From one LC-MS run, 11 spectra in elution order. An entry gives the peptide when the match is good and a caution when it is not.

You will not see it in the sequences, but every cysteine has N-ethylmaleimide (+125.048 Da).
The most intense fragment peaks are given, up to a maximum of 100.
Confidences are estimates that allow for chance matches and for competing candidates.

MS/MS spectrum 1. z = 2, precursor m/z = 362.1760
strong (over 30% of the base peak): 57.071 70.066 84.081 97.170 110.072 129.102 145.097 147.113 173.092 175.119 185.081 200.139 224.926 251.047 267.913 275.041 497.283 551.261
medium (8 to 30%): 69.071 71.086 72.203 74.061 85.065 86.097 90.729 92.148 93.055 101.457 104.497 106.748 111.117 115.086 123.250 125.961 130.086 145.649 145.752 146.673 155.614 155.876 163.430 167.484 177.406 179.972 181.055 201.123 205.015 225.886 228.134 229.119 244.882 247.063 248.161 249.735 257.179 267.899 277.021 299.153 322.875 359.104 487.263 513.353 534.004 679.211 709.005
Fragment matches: nothing assigned
Leading candidate: unassigned

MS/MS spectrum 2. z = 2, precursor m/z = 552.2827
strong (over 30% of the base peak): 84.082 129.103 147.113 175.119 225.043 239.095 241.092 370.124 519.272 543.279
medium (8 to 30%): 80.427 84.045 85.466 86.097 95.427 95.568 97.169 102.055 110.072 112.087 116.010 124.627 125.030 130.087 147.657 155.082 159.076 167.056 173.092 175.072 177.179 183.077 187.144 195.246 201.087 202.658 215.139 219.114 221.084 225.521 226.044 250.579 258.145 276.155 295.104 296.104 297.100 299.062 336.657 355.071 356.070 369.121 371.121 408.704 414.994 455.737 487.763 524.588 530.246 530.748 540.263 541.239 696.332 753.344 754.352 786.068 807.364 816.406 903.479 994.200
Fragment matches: nothing assigned
Leading candidate: no reliable match

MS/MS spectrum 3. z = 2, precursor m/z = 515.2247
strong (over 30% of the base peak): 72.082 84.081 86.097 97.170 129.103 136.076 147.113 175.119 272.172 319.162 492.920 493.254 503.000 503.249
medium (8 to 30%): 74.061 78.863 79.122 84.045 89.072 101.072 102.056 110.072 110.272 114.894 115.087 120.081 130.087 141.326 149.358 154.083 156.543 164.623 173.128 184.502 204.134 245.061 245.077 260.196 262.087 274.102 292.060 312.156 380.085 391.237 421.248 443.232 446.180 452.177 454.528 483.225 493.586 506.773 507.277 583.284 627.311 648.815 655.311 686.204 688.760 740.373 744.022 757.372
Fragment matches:
ion	m/z
immonium T	74.061
immonium E-H2O	84.045
immonium K-NH3	84.081
immonium L/I	86.097
immonium E	102.056
y1-H2O+	129.103
y1-NH3+	130.087
y1+	147.113
b2-NH3+	245.061
y2+	260.196
b2+	262.087
y3+	391.237
p-CH4SO++	483.225
y4-NH3+	503.249
Leading candidate: M[+15.9949]NM[+15.9949]TEMLK
Confidence: 0.55
Other contenders: none close

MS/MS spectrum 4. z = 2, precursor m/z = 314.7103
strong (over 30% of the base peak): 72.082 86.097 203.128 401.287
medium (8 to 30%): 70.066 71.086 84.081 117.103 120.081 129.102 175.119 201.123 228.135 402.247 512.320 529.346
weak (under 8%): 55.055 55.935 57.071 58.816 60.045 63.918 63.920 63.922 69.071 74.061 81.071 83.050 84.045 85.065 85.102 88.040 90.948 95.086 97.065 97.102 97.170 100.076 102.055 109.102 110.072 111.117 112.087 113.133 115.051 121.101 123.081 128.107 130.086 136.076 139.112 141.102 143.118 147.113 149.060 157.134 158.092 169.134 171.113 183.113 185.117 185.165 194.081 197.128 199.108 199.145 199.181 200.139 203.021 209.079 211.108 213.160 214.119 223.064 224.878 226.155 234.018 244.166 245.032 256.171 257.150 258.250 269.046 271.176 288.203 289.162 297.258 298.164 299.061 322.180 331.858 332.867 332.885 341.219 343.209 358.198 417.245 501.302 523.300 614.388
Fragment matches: nothing assigned
Leading candidate: no reliable match

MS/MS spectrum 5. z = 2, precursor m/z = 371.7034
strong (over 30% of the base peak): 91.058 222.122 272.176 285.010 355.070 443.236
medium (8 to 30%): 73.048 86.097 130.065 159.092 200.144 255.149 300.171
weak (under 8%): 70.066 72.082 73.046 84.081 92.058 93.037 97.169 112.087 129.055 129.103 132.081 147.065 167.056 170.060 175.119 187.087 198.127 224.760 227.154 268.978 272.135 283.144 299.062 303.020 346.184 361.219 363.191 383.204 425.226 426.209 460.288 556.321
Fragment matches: nothing assigned
Leading candidate: none found

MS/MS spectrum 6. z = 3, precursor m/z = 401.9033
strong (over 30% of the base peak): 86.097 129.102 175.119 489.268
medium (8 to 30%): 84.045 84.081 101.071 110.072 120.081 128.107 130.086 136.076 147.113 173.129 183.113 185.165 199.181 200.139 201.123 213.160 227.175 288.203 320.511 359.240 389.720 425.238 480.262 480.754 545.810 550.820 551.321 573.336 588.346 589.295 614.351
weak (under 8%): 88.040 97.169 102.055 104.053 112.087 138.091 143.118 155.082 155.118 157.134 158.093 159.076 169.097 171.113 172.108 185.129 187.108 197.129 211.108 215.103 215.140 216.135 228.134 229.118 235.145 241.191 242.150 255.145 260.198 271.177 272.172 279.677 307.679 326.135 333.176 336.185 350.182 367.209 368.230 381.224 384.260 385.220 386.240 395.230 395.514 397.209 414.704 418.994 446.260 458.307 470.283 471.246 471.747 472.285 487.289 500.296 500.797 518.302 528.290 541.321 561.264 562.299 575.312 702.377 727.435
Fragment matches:
ion	m/z
immonium Q-NH3	84.045
immonium L/I	86.097
immonium Q	101.071
immonium R-NH3	112.087
immonium Y	136.076
y1-NH3+	158.093
y1+	175.119
a2+	199.181
b2+	227.175
internal AGV	228.134
y5++	279.677
y7++	389.720
y8++	425.238
y4-NH3+	470.283
y9-NH3++	480.754
y9++	489.268
y5-NH3+	541.321
y10++	545.810
Leading candidate: LLQAGYAGVRR
Confidence: 0.95
Other contenders: none close
Molecular formula: C53H90N18O14
Precursor mass error: -0.3 ppm
Order not shown by the fragments: G5-Y6, A7-R10

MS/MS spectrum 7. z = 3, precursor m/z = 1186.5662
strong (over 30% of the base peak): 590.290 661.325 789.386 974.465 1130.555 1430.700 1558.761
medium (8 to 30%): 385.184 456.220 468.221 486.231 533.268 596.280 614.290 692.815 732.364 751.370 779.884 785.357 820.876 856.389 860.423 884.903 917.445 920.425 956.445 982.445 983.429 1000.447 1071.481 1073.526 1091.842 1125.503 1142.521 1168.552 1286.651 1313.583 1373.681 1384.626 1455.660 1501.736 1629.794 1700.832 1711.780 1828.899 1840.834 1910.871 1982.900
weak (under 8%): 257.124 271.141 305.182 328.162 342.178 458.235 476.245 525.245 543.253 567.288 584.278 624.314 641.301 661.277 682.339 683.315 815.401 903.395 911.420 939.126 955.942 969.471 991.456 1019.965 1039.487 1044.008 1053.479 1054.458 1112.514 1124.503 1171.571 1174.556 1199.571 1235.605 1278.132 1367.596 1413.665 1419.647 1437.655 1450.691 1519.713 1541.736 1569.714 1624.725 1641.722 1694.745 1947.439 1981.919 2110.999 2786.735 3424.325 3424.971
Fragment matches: nothing assigned
Leading candidate: unknown

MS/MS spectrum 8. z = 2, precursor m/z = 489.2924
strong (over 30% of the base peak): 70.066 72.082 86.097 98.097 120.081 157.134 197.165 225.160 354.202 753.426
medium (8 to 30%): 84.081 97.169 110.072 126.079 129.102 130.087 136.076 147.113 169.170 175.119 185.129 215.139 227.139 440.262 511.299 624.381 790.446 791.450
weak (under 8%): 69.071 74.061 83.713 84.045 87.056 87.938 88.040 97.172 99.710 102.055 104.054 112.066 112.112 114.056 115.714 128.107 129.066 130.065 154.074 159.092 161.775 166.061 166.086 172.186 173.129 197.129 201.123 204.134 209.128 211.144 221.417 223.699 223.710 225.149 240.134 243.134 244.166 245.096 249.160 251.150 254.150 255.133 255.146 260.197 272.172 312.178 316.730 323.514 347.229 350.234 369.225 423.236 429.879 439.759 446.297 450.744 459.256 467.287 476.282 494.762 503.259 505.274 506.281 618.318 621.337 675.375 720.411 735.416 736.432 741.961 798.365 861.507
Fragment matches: nothing assigned
Leading candidate: none found

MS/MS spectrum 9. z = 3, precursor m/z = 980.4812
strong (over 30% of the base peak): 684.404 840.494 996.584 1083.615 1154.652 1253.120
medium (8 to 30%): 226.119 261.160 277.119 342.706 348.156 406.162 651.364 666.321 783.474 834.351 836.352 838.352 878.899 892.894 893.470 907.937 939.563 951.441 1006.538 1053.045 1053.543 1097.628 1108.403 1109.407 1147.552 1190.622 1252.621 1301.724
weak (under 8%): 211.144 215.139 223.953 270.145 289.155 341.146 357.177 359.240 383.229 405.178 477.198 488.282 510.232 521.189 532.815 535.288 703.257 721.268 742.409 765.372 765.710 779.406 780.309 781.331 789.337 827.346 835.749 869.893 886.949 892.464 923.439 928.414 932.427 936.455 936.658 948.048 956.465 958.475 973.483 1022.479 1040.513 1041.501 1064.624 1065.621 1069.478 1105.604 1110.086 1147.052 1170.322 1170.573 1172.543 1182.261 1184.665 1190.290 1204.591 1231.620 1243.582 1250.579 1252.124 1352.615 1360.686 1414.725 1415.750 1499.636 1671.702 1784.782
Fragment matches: nothing assigned
Leading candidate: no confident match
Part of the spectrum fits: AEFEEDLPHNGLM[+15.9949]DGIASGVGVPVEALR [z=3] - b3+ 348.156, y3+ 359.240, b4+ 477.198, y4+ 488.282, y6+ 684.404, b6+ 721.268, y7+ 783.474, b7+ 834.351, y8+ 840.494, y9+ 939.563, y10+ 996.584, y11+ 1083.615, y12+ 1154.652, b12+ 1352.615, b15+ 1671.702, b16+ 1784.782

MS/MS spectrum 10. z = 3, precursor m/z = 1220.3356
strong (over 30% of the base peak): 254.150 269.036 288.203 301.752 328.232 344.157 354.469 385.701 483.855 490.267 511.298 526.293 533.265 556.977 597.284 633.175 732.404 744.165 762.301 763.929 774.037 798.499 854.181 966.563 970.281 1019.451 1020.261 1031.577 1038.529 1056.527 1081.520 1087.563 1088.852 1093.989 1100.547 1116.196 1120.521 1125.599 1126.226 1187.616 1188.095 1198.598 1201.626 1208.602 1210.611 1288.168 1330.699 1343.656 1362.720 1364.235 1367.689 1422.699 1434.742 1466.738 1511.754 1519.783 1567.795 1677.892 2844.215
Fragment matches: nothing assigned
Leading candidate: unassigned

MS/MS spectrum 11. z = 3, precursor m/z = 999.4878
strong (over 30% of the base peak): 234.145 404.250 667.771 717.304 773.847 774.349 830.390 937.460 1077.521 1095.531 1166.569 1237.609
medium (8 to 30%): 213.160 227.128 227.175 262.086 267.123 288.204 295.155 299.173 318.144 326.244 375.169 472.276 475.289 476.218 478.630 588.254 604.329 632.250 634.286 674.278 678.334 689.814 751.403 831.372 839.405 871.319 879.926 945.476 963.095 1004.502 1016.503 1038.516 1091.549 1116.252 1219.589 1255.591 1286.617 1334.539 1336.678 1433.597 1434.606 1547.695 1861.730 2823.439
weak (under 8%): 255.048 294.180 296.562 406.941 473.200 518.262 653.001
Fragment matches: nothing assigned
Leading candidate: no confident match

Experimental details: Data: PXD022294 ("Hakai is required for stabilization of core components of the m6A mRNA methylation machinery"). The sample was taken from Drosophila melanogaster. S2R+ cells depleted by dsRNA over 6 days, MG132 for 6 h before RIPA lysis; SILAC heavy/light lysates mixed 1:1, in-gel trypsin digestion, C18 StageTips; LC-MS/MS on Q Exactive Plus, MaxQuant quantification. Conditions of this sample: strain: S2R+; material: cells; genotype: control knockdown (lacZ dsRNA). Cleaved with trypsin. Peptides were fragmented with HCD and the spectra were recorded on Q Exactive Plus.